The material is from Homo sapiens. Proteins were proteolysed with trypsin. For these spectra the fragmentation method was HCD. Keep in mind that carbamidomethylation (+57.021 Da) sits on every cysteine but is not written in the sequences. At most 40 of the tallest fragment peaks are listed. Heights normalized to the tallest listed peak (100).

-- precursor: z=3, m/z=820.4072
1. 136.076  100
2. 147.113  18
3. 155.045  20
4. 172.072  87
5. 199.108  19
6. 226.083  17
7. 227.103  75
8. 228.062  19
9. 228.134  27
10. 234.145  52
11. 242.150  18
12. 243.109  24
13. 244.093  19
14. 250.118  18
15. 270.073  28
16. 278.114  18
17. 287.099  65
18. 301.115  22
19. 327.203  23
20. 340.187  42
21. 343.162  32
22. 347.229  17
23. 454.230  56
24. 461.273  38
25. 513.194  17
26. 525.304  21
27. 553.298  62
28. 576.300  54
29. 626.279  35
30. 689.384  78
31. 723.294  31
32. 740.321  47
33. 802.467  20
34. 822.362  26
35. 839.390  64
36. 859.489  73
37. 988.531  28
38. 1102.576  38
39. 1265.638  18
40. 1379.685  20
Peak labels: 147.11 y1 +K | 234.15 y2 +S | 347.23 y3 +L | 461.27 y4 +N | 576.30 y5 +D | 689.38 y6 +I | 802.47 y7 +I | 859.49 y8 +G | 988.53 y9 +E | 1102.58 y10 +N | 1265.64 y11 +Y | 1379.69 y12 +N | 172.07 b2 +NG | 287.10 b3 +D | 513.19 b5 +PE | 626.28 b6 +L | 740.32 b7 +N | 839.39 b8 +V | 155.05 b2-NH3 | 270.07 b3-NH3 | 723.29 b7-NH3 | 822.36 b8-NH3 | 199.11 internal-PE-CO | 226.08 internal-NE-H2O | 227.10 internal-PE | 228.13 internal-LN | 242.15 internal-IQ | 243.11 internal-QN | 244.09 internal-NE | 250.12 internal-NY-CO | 278.11 internal-NY | 301.12 internal-NEG | 327.20 internal-LNV | 340.19 internal-PEL | 343.16 internal-IDN | 454.23 internal-PELN | 553.30 internal-PELNV | 136.08 imm(Y)
Peptide matches:
1) NGDPELNVIQNYNEGIIDNLSK (firm)
Precursor error: +0.9 ppm; Share of listed intensity explained: 97%; Bond coverage: 18 of 21; Protein: Steroid 17-alpha-hydroxylase/17,20 lyase (CYP17A1, P05093); Position in protein: 190-211; Measured neutral mass: 2458.200 Da; Residues whose order the peaks leave open: N1-G2, P4-E5, I9-Q10